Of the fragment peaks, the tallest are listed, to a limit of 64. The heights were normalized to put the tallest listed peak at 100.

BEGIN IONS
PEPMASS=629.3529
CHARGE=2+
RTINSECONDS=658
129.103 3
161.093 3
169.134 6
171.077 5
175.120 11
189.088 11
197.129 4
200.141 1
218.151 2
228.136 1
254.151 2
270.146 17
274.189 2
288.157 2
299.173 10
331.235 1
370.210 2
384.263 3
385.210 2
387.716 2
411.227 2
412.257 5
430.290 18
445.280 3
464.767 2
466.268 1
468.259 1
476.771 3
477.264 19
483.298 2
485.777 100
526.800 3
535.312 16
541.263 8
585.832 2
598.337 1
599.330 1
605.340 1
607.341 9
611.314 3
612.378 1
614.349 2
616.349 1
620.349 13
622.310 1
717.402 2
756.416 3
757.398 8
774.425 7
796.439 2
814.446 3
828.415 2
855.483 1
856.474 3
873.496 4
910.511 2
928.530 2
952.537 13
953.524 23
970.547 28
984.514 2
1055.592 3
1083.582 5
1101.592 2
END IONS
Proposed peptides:
* STVPVGTADRVR (99%)
PTMs: none; Molecular formula: C52H92N18O18; Monoisotopic mass: 1256.6837 Da; Explained intensity: 84%; Cleavages seen: 10 of 11; Source protein: UDP-glucose 6-dehydrogenase (ugd, Q72AT3); Location: 120-131; Neutral mass: 1256.691 Da
Marked peaks:
- 175.120: y1
- 274.189: y2
- 430.290: y3
- 616.349: y5
- 717.402: y6
- 774.425: y7
- 387.716: y7++
- 873.496: y8
- 970.547: y9
- 485.777: y9++
- 535.312: y10++
- 585.832: y11++
- 189.088: b2
- 288.157: b3
- 385.210: b4
- 828.415: b9
- 984.514: b10
- 1083.582: b11
- 599.330: y5-NH3
- 756.416: y7-H2O
- 757.398: y7-NH3
- 855.483: y8-H2O
- 856.474: y8-NH3
- 952.537: y9-H2O
- 953.524: y9-NH3
- 476.771: y9-H2O++
- 477.264: y9-NH3++
- 526.800: y10-NH3++
- 171.077: b2-H2O
- 270.146: b3-H2O
- 466.268: b5-H2O
- 161.093: a2
- 1055.592: a11
- 620.349: prec-H2O++
- 169.134: internal VP-CO
- 197.129: internal VP
- 254.151: internal PVG
- 541.263: internal PVGTAD

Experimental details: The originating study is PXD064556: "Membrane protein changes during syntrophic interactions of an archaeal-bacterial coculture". Species in the dataset: Nitratidesulfovibrio vulgaris str. Hildenborough and Methanococcus maripaludis S2. Sample conditions: material: whole cells; medium: CCMA medium, anaerobic, 37 °C; time: stationary phase. Enzymatic digestion was performed using trypsin. MS2 spectra: HCD, acquired on Orbitrap Exploris 480.